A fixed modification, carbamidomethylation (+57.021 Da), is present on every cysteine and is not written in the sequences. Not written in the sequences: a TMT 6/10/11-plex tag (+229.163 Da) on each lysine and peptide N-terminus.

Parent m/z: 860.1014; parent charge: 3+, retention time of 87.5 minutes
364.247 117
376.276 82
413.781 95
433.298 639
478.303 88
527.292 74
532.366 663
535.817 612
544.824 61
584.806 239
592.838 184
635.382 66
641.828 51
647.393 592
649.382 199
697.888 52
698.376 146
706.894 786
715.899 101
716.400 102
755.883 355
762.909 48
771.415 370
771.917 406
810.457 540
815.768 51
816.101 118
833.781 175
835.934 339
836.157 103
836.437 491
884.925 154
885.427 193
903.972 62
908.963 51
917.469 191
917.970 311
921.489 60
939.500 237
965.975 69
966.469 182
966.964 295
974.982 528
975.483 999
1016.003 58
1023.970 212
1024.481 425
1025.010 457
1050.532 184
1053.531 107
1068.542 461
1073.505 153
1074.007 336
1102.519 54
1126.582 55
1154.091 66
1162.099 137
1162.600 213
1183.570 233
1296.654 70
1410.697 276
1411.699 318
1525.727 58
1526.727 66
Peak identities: 364.25 b3-H3PO4++; 376.28 y1; 413.78 b4-H3PO4++; 433.30 y2; 478.30 b5-H3PO4++; 527.29 b5++; 532.37 y3; 535.82 b6-H3PO4++; 584.81 b6++; 592.84 b7-H3PO4++; 641.83 b7++; 647.39 y4; 649.38 b8-H3PO4++; 706.89 b9-H3PO4++; 755.88 b9++; 771.42 b10-H3PO4++; 771.92 b10-H3PO4++ M+1; 810.46 y5; 835.93 b11-H3PO4++; 836.44 b11-H3PO4++ M+1; 884.93 b11++; 885.43 b11++ M+1; 917.47 b12-H3PO4++; 917.97 b12-H3PO4++ M+1; 921.49 y6-H2O; 939.50 y6; 974.98 b13-H3PO4++; 975.48 b13-H3PO4++ M+1; 1023.97 b13++; 1050.53 y7-H2O; 1068.54 y7; 1073.51 b14++; 1074.01 b14++ M+1; 1183.57 y8; 1296.65 y9; 1410.70 y10; 1411.70 y10 M+1; 1525.73 y11; 1526.73 y11 M+1
Candidate sequences:
1. AKS(ph)VEDNLDEEYDVGK [very strong, 99%]
PTMs: phosphorylation on S3; Elemental formula: C100[13C]12H180N22[15N]3O41P; Explained intensity: 79%; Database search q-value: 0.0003; Observed mass: 2577.282 Da

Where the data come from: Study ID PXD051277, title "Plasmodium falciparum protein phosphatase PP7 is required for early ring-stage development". Species: Plasmodium falciparum 3D7. Recorded for this sample: strain: 3D7 DiCre PP7-HA:loxP; material: schizonts (saponin-lysed parasite pellet); medium: RPMI 1640 with Albumax II in human erythrocytes; extract: SMOAC phosphopeptide enrichment, basic reversed-phase fractionation; tmt channels: vehicle (DMSO) vs rapamycin-induced PP7 disruption, 5 each; fraction: fraction 4. Digest: trypsin. The instrument in this experiment was Orbitrap Eclipse; ions were fragmented by CID.